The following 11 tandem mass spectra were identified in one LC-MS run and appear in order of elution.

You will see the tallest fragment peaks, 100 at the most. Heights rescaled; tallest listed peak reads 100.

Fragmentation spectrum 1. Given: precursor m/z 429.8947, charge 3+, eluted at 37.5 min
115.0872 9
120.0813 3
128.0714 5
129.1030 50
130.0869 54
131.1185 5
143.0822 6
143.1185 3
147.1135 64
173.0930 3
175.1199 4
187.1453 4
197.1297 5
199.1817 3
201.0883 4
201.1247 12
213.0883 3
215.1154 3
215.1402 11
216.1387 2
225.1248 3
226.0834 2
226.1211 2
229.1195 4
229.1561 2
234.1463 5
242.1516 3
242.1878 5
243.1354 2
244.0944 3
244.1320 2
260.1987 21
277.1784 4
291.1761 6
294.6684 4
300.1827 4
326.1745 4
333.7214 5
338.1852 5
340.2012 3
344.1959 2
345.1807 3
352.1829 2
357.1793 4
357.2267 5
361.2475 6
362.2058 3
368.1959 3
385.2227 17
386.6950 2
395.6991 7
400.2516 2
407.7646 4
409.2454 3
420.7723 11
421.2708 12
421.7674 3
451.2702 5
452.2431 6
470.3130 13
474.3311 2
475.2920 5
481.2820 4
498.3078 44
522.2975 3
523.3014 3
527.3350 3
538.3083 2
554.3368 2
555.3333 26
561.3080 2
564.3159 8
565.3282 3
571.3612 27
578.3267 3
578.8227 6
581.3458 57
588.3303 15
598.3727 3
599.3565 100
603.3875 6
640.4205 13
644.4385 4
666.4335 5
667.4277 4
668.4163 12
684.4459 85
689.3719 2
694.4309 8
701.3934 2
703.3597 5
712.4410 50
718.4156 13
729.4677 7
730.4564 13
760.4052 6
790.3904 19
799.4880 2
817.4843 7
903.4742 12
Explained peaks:
115.0872 → a2
143.0822 → b2
175.1199 → y1
244.1320 → a3
294.6684 → y4(2+)
338.1852 → y2
352.1829 → y5(2+)
386.6950 → y6-H2O(2+)
395.6991 → y6(2+)
451.2702 → y3
452.2431 → y7(2+)
588.3303 → y4
703.3597 → y5
790.3904 → y6
903.4742 → y7
Peptide matches: {"AAEILSDHIYR": "probable, 90%"}
Theoretical neutral mass: 1286.6619 Da; Precursor mass error: +0.3 ppm; Share of listed intensity explained: 10%; Residues the ladder does not order: E3-I4

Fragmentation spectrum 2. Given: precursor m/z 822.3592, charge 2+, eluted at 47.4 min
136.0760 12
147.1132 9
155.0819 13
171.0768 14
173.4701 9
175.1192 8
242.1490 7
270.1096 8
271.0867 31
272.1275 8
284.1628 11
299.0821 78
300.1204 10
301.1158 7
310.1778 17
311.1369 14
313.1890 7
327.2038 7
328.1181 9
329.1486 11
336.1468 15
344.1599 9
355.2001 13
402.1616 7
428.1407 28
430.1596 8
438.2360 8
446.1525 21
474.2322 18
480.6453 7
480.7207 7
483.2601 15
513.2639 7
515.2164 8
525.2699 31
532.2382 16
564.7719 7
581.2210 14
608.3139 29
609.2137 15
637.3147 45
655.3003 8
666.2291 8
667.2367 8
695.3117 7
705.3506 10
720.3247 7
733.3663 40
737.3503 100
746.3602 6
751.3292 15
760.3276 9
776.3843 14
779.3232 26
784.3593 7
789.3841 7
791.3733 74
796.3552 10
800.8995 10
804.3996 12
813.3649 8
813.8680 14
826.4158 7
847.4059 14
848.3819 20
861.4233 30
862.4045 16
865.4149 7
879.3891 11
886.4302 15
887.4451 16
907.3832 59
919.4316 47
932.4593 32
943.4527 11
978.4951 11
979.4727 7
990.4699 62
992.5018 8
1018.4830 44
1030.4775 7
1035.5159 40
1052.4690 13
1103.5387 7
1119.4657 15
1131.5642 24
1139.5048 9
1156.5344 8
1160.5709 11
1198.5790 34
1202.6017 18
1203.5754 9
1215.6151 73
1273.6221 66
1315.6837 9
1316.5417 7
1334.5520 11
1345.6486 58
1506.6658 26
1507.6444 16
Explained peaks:
136.0760 → immonium Y
147.1132 → y1
271.0867 → a2
299.0821 → b2
300.1204 → internal PDS
310.1778 → y2
428.1407 → b3-H2O
438.2360 → y3
446.1525 → b3
525.2699 → y4
581.2210 → a4
609.2137 → b4
720.3247 → y6-NH3
737.3503 → y6
751.3292 → a6
779.3232 → b6
813.3649 → precursor-H2O(2+)
813.8680 → precursor-H2O(2+)+i
847.4059 → y7-H2O
848.3819 → y7-NH3
865.4149 → y7
879.3891 → a7
907.3832 → b7
978.4951 → y8
1018.4830 → y9-NH3
1035.5159 → y9
1119.4657 → b9
1198.5790 → y10
1316.5417 → b11-H2O
1334.5520 → b11
1345.6486 → y11
1506.6658 → y12
Peptide matches: {"HC(cm)FYGLQPDSQYK": "secure, 99%"}
Theoretical neutral mass: 1642.7086 Da; Precursor mass error: -2.9 ppm; Share of listed intensity explained: 42%; Residues the ladder does not order: P8-D9
Likely also present: EAQLALGNAAADATEAK/2 at m/z 822.41, with b3 329.1486, y8 776.3843, y12 1131.5642, y13 1202.6017, y14 1315.6837

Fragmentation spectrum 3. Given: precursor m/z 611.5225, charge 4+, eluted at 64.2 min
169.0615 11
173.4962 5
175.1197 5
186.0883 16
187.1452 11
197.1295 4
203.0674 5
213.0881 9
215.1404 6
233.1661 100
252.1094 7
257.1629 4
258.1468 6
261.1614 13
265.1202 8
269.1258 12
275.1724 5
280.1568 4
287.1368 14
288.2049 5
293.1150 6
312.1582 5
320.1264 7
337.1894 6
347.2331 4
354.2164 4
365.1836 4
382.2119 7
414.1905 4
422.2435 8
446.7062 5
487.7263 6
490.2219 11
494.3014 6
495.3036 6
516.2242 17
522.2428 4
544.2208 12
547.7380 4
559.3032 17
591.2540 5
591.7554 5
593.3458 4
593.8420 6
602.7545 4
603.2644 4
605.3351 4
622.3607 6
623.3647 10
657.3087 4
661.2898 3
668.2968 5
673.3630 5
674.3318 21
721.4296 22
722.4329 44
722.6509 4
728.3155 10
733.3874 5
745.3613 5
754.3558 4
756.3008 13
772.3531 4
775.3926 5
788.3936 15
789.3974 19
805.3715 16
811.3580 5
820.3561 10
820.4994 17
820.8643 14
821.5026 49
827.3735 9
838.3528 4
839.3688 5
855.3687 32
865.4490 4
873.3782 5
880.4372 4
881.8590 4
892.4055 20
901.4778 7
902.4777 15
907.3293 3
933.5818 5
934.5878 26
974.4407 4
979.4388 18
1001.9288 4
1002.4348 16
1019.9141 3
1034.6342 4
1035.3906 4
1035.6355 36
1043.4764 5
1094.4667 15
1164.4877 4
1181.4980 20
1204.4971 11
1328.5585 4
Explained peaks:
233.1661 → a2
257.1629 → y2-H2O
258.1468 → y2-NH3
261.1614 → b2
269.1258 → y6(3+)
275.1724 → y2
280.1568 → y4(2+)
312.1582 → internal PDV
422.2435 → y3
446.7062 → y7(2+)
490.2219 → y8(2+)
544.2208 → internal YENH
547.7380 → y9(2+)
559.3032 → y4
591.2540 → y10(2+)
591.7554 → y10(2+)+i
657.3087 → y5-NH3
661.2898 → internal PDVFSD
674.3318 → y5
728.3155 → y18(3+)
805.3715 → y6
811.3580 → b14-NH3(2+)
820.3561 → y14(2+)
820.8643 → y14(2+)+i
892.4055 → y7
979.4388 → y8
1001.9288 → y17-NH3(2+)
1094.4667 → y9
1181.4980 → y10
1328.5585 → y11
Peptide matches: {"FIYENHPDVFSDSSMDHFQK": "secure, 99%"}
Theoretical neutral mass: 2442.0587 Da; Precursor mass error: +0.9 ppm; Share of listed intensity explained: 37%; Residues the ladder does not order: F1-I2, Y3-H6, P7-V9, Q19-K20
Likely also present: GQTLVVQFTVK/2 at m/z 610.35, with b2 186.0883, b3 287.1368, y3 347.2331, y4 494.3014, y5 622.3607, y6 721.4296, y7 820.4994, y8 933.5818, y9 1034.6342

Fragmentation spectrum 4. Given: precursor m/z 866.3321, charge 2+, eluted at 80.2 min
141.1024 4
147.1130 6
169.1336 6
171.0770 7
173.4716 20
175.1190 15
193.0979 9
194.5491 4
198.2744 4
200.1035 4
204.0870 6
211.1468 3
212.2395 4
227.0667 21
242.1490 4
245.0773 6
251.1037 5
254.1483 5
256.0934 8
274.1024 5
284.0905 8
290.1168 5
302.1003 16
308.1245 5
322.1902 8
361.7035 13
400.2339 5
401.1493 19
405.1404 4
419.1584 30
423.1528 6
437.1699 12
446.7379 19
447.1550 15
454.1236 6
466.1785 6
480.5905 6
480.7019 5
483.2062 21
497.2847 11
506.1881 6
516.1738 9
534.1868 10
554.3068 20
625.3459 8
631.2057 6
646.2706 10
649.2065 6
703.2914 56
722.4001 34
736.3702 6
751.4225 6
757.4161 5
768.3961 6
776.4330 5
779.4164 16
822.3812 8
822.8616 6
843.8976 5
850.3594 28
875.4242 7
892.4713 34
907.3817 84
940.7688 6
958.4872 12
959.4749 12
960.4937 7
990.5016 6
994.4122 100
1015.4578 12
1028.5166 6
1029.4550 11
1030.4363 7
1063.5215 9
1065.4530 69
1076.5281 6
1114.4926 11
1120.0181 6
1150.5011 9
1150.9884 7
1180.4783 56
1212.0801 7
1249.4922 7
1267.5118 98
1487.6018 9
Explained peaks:
175.1190 → y1
227.0667 → b2-H2O
245.0773 → b2
251.1037 → internal YS
274.1024 → a3
284.0905 → b3-H2O
290.1168 → internal GYS-H2O
302.1003 → b3
308.1245 → internal GYS
322.1902 → y2
423.1528 → internal DGYS
437.1699 → internal YSDA
447.1550 → b4-H2O
466.1785 → y3-NH3
483.2062 → y3
534.1868 → b5-H2O
646.2706 → y4
649.2065 → b6-H2O
703.2914 → y5
850.3594 → y6
907.3817 → y7
994.4122 → y8
1065.4530 → y9
1180.4783 → y10
1249.4922 → y11-H2O
1267.5118 → y11
1487.6018 → y13
Peptide matches: {"EDGYSDASGFGYC(cm)FR": "secure, 99%"}
Theoretical neutral mass: 1730.6519 Da; Precursor mass error: -1.3 ppm; Share of listed intensity explained: 56%; Residues the ladder does not order: E1-D2

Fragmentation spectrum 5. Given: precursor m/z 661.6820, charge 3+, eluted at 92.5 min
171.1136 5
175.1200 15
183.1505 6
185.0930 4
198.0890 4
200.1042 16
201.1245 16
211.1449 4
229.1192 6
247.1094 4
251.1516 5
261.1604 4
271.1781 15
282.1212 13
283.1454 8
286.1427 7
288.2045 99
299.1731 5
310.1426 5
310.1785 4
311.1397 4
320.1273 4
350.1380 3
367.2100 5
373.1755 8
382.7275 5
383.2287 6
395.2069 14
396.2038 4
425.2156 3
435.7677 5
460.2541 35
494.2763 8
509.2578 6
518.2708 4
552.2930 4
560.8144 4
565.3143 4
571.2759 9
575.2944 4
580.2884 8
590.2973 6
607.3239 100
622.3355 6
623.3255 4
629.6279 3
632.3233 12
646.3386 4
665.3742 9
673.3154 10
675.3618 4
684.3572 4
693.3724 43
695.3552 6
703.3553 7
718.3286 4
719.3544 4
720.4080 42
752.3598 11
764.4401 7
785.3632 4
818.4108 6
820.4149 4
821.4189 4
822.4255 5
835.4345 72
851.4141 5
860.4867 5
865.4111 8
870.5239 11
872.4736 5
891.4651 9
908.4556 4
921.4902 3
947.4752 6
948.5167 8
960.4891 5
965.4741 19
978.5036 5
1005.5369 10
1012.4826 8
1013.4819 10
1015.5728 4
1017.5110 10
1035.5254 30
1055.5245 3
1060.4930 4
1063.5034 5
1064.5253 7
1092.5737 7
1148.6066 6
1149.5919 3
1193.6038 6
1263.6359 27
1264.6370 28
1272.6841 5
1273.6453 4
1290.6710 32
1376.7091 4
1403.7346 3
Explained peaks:
171.1136 → internal AV
175.1200 → y1
183.1505 → internal LP-CO
200.1042 → b3
201.1245 → internal LD-CO
211.1449 → internal LP
229.1192 → internal LD
251.1516 → internal HL
261.1604 → internal IF
271.1781 → y2-NH3
282.1212 → internal GSH
286.1427 → internal PTS
288.2045 → y2
299.1731 → b4
320.1273 → internal FGD
373.1755 → internal SGLD
395.2069 → internal GSHL
425.2156 → b6-H2O
460.2541 → y4
509.2578 → b12-H2O(2+)
518.2708 → b12(2+)
552.2930 → a7
571.2759 → internal PTSGLD
580.2884 → b7
590.2973 → y5-NH3
607.3239 → y5
623.3255 → b14-H2O(2+)
632.3233 → b14(2+)
665.3742 → a8
675.3618 → b8-H2O
693.3724 → b8
720.4080 → y6
818.4108 → y7-NH3
835.4345 → y7
891.4651 → b10
948.5167 → y8
960.4891 → b11-H2O
978.5036 → b11
1005.5369 → y9
1017.5110 → b12-H2O
1035.5254 → b12
1092.5737 → y10
1148.6066 → b13
1263.6359 → b14
1264.6370 → b14+i
1273.6453 → y12-NH3
1290.6710 → y12
1376.7091 → b15
Peptide matches: {"AGAVGSHLPTSGLDIFGDLR": "secure, 99%"}
Theoretical neutral mass: 1982.0221 Da; Precursor mass error: +1.0 ppm; Share of listed intensity explained: 73%; Residues the ladder does not order: A1-A3, G5-H7, P9-T10, G17-D18

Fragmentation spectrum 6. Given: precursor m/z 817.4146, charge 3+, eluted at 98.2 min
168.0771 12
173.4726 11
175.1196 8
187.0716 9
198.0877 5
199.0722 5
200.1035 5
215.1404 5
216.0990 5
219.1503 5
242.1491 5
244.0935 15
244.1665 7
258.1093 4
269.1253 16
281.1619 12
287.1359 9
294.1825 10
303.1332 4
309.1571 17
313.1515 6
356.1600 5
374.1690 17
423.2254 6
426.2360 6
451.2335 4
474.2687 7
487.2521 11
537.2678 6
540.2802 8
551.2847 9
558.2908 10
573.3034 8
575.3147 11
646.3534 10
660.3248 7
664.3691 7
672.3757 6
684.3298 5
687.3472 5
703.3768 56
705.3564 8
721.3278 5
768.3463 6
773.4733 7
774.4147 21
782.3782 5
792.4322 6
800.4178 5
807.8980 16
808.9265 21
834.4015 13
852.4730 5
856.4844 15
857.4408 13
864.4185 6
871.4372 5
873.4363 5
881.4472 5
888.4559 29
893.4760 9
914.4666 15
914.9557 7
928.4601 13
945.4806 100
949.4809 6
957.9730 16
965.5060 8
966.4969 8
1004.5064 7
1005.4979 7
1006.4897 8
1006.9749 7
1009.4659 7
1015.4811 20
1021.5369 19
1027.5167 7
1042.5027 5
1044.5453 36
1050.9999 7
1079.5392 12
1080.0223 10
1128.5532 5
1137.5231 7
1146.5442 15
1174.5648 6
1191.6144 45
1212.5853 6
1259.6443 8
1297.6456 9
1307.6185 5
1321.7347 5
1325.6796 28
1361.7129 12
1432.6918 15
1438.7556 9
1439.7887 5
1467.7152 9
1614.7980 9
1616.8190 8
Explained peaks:
175.1196 → y1
198.0877 → internal SQ-H2O
200.1035 → internal QA
216.0990 → internal SQ
242.1491 → internal AGI
287.1359 → y2-NH3
303.1332 → b3
313.1515 → internal PSAG
356.1600 → b4-H2O
374.1690 → b4
426.2360 → internal PSAGI
474.2687 → y4
487.2521 → b5
540.2802 → b6-H2O
558.2908 → b6
573.3034 → internal PSAGIF
575.3147 → y5
646.3534 → y6
687.3472 → b7-H2O
703.3768 → y7
705.3564 → b7
774.4147 → y8
800.4178 → y17-NH3(2+)
808.9265 → y17(2+)
834.4015 → b8
871.4372 → y9-NH3
873.4363 → y18(2+)
888.4559 → y9
928.4601 → y10-NH3
945.4806 → y10
1027.5167 → y11-NH3
1044.5453 → y11
1146.5442 → b12
1191.6144 → y12
1259.6443 → b13
1361.7129 → y14
Peptide matches: {"SSQALAFEPSAGIFVGNAGATGLER": "probable, 95%"}
Theoretical neutral mass: 2449.2238 Da; Precursor mass error: -0.7 ppm; Share of listed intensity explained: 49%; Residues the ladder does not order: S1-Q3, P9-A11, G22-E24

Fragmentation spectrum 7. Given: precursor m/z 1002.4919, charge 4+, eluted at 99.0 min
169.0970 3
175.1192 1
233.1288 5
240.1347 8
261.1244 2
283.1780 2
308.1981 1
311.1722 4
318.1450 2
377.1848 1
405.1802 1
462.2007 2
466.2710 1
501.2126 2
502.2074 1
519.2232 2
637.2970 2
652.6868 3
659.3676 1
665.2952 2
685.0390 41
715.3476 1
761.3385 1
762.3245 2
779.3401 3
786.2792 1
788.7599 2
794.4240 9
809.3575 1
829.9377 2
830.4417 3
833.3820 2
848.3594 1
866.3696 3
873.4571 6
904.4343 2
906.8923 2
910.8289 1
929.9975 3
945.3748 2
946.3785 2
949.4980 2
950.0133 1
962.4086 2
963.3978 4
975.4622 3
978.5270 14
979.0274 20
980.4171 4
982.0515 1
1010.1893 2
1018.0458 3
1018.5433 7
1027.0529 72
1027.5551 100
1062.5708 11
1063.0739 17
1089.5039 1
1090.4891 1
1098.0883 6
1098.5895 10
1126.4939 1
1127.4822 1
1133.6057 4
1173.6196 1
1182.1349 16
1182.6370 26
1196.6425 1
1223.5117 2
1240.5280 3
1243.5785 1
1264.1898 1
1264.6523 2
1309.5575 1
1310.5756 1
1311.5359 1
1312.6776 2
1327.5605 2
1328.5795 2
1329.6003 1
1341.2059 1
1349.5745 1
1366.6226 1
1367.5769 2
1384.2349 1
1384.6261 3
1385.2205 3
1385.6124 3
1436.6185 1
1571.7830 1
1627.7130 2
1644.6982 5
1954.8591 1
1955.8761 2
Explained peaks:
169.0970 → internal PA
175.1192 → y1
233.1288 → internal PY-CO
240.1347 → internal PAA
261.1244 → internal PY
308.1981 → internal PPL
311.1722 → internal PAAA
318.1450 → b3
377.1848 → a4
405.1802 → b4
462.2007 → internal PYSN
466.2710 → internal PPLSA
501.2126 → b5-H2O
519.2232 → b5
652.6868 → y17(3+)
659.3676 → y5
665.2952 → internal PYSGPY
685.0390 → y18(3+)
761.3385 → b7-H2O
779.3401 → b7
794.4240 → y13(2+)
829.9377 → y14(2+)
830.4417 → y14(2+)+i
848.3594 → b8-H2O
866.3696 → b8
873.4571 → y15(2+)
929.9975 → y16(2+)
962.4086 → b9-H2O
963.3978 → b9-NH3
978.5270 → y17(2+)
979.0274 → y17(2+)+i
980.4171 → b9
1018.0458 → y18-H2O(2+)
1018.5433 → y18-NH3(2+)
1027.0529 → y18(2+)
1027.5551 → y18(2+)+i
1062.5708 → y19(2+)
1063.0739 → y19(2+)+i
1098.0883 → y20(2+)
1098.5895 → y20(2+)+i
1133.6057 → y21(2+)
1173.6196 → y22-NH3(2+)
1182.1349 → y22(2+)
1182.6370 → y22(2+)+i
1196.6425 → y10-NH3
1223.5117 → b11-NH3
1240.5280 → b11
1309.5575 → b12-H2O
1327.5605 → b12
1367.5769 → b13-NH3
1384.2349 → y26(2+)
1644.6982 → b15
1954.8591 → b19
1955.8761 → b19+i
Peptide matches: {"GPYSNPYSNPYSGPYPAAAPPLSAPNYPTISRPLIC(cm)R": "secure, 98%"}
Theoretical neutral mass: 4005.9360 Da; Precursor mass error: +0.6 ppm; Share of listed intensity explained: 87%; Residues the ladder does not order: G1-Y3, P6-Y7, P10-Y11, G13-Y15, P25-R32, P33-C36

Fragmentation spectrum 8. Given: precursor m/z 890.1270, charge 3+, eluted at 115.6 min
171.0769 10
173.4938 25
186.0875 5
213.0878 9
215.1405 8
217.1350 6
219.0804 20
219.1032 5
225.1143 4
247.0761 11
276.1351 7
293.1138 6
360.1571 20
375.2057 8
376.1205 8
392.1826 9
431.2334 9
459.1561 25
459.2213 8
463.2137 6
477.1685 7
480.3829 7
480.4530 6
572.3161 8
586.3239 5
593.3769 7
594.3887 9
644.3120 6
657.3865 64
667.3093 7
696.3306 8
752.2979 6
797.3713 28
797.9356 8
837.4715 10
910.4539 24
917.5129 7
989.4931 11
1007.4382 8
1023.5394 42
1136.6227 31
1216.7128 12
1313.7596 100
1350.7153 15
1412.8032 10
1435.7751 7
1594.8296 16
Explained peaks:
219.0804 → a2
247.0761 → b2
276.1351 → internal GFA
375.2057 → internal GFAV
376.1205 → b3
392.1826 → internal VYE
459.1561 → b4-H2O
477.1685 → b4
593.3769 → y5
657.3865 → y12(2+)
1216.7128 → y11
1313.7596 → y12
Peptide matches: {"DMETIGFAVYEVPPELVGQPVHLK": "probable, 90%"}
Theoretical neutral mass: 2667.3618 Da; Precursor mass error: -1.0 ppm; Share of listed intensity explained: 41%; Residues the ladder does not order: D1-M2, I5-V12, P14-Q19, P20-K24

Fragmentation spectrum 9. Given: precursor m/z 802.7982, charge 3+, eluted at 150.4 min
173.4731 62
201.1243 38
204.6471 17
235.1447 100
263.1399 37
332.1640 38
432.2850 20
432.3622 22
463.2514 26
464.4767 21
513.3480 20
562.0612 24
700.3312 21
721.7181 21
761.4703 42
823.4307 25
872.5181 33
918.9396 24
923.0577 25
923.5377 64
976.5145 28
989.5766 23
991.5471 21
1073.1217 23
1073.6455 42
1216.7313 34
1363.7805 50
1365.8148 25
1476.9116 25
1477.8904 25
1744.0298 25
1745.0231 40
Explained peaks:
235.1447 → a2
263.1399 → b2
332.1640 → b3-H2O
463.2514 → b4
513.3480 → y4
761.4703 → y6
872.5181 → y15(2+)
989.5766 → y8
1363.7805 → y11
1744.0298 → y15
1745.0231 → y15+i
Peptide matches: {"YVSLVTPVALFNLIDTFPLRK": "probable, 90%"}
Theoretical neutral mass: 2405.3723 Da; Precursor mass error: +0.2 ppm; Share of listed intensity explained: 42%; Residues the ladder does not order: Y1-V2, S3-L4, V5-T6, P7-L10, F11-L13, I14-D15, T16-F17, P18-K21

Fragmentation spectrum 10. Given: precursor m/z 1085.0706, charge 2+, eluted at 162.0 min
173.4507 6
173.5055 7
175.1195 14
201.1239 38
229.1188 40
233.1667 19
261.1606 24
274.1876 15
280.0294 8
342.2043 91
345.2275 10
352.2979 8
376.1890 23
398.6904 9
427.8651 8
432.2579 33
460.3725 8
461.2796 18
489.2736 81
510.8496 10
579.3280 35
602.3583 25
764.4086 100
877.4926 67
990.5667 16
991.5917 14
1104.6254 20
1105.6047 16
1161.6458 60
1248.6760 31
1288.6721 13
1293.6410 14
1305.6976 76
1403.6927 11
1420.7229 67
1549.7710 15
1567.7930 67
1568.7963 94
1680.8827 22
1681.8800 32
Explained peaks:
175.1195 → y1
201.1239 → a2
229.1188 → b2
233.1667 → internal LF-CO
261.1606 → internal LF
274.1876 → y2
342.2043 → b3
345.2275 → y3
376.1890 → internal LFD
432.2579 → y4
461.2796 → a4
489.2736 → b4
579.3280 → y5
602.3583 → b5
764.4086 → y7
877.4926 → y8
1104.6254 → y10
1161.6458 → y11
1248.6760 → y12
1288.6721 → y13-NH3
1305.6976 → y13
1403.6927 → y14-NH3
1420.7229 → y14
1549.7710 → y15-H2O
1567.7930 → y15
1568.7963 → y15+i
1680.8827 → y16
1681.8800 → y16+i
Peptide matches: {"DILFLFDGSGNLLGQFSAVR": "secure, 99%"}
Theoretical neutral mass: 2168.1266 Da; Precursor mass error: +0.0 ppm; Share of listed intensity explained: 90%; Residues the ladder does not order: D1-I2, N11-L12, G14-Q15

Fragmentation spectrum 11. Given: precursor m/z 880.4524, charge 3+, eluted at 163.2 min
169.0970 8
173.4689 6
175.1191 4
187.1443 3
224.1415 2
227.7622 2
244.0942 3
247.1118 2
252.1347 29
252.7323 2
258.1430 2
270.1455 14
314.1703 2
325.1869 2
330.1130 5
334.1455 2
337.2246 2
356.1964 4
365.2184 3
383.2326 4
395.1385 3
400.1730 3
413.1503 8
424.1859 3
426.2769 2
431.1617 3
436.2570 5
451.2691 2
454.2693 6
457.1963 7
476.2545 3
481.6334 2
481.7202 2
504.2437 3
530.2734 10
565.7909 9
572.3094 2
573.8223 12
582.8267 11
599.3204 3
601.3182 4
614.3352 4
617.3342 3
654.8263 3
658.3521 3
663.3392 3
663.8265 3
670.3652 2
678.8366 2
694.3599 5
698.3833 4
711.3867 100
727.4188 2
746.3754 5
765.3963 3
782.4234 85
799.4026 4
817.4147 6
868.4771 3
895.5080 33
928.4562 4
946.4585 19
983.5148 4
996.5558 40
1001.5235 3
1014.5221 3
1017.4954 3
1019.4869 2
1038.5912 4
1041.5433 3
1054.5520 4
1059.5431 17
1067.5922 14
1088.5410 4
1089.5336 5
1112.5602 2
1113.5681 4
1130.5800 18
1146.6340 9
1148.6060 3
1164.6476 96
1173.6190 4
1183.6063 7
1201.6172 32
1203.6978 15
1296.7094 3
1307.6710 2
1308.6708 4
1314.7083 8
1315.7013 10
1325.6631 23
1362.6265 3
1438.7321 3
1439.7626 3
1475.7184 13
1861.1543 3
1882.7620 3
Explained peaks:
169.0970 → internal PA
175.1191 → y1
244.0942 → internal GEG
252.1347 → internal PAT-H2O
270.1455 → internal PAT
314.1703 → internal LEA
330.1130 → internal C(cm)PA
334.1455 → b3
356.1964 → y5(2+)
383.2326 → internal PATL
424.1859 → internal PYY
431.1617 → internal C(cm)PAT
451.2691 → y3
454.2693 → internal PATLA
476.2545 → a5
504.2437 → b5
573.8223 → y10-H2O(2+)
582.8267 → y10(2+)
599.3204 → b6-H2O
614.3352 → y4
617.3342 → b6
654.8263 → y11-NH3(2+)
663.3392 → y11(2+)
694.3599 → y5-NH3
711.3867 → y5
746.3754 → b7
765.3963 → y6-NH3
782.4234 → y6
799.4026 → b8-H2O
817.4147 → b8
895.5080 → y7
946.4585 → b9
996.5558 → y8
1059.5431 → b10
1067.5922 → y9
1112.5602 → b11-H2O
1130.5800 → b11
1146.6340 → y10-H2O
1164.6476 → y10
1173.6190 → a12
1183.6063 → b12-H2O
1201.6172 → b12
1314.7083 → b13
1315.7013 → b13+i
1325.6631 → y11
1475.7184 → b14
Peptide matches: {"FGEGLLEAELAALC(cm)PATLAPYYLR": "secure, 99%"}
Theoretical neutral mass: 2638.3353 Da; Precursor mass error: +0.0 ppm; Share of listed intensity explained: 79%; Residues the ladder does not order: F1-E3, G4-L5, Y22-L23

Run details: Organism: Sus scrofa. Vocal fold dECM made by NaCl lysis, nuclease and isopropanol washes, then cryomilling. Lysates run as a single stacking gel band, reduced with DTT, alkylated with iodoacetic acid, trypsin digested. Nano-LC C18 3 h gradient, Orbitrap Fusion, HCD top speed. Recorded for this sample: material: vocal fold; treatment: decellularized. Digestion enzyme: trypsin. Spectra from Orbitrap Fusion.